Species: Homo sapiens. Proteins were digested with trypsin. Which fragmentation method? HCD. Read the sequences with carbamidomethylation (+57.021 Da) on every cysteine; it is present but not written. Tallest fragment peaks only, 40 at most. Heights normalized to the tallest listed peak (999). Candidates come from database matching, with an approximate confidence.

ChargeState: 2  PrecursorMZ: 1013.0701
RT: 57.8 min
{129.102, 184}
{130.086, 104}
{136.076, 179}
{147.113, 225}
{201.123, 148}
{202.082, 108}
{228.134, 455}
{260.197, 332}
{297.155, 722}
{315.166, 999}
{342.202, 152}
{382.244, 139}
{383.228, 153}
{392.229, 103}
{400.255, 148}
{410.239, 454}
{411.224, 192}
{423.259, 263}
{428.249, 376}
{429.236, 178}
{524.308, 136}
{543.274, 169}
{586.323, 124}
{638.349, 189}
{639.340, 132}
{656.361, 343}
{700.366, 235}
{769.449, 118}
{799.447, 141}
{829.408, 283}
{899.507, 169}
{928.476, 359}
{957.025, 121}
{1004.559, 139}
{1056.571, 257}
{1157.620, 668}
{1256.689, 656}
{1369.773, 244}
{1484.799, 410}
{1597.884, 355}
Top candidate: INSILDIVTKVENYYLK
Confidence in the match: confident
Theoretical neutral mass: 2024.1194 Da
Precursor error: +3.1 ppm
Protein: Raftlin-2 (RFTN2, Q52LD8)
Location: 56-72
Marked peaks: 147.11 -> y1+ +K | 260.20 -> y2+ +L | 423.26 -> y3+ +Y | 586.32 -> y4+ +Y | 700.37 -> y5+ +N | 829.41 -> y6+ +E | 928.48 -> y7+ +V | 1056.57 -> y8+ +K | 1157.62 -> y9+ +T | 1256.69 -> y10+ +V | 1369.77 -> y11+ +I | 1484.80 -> y12+ +D | 1597.88 -> y13+ +L | 799.45 -> y13++ | 899.51 -> y15++ +SI | 228.13 -> b2+ +IN | 315.17 -> b3+ +S | 428.25 -> b4+ +I | 656.36 -> b6+ +LD | 769.45 -> b7+ +I | 129.10 -> y1-H2O+ | 130.09 -> y1-NH3+ | 297.16 -> b3-H2O+ | 410.24 -> b4-H2O+ | 411.22 -> b4-NH3+ | 524.31 -> b5-NH3+ | 638.35 -> b6-H2O+ | 639.34 -> b6-NH3+ | 400.26 -> a4+ | 1004.56 -> p-NH3++ | 201.12 -> SI internal | 202.08 -> NS internal | 342.20 -> ILD internal | 429.24 -> SILD internal | 136.08 -> imm Y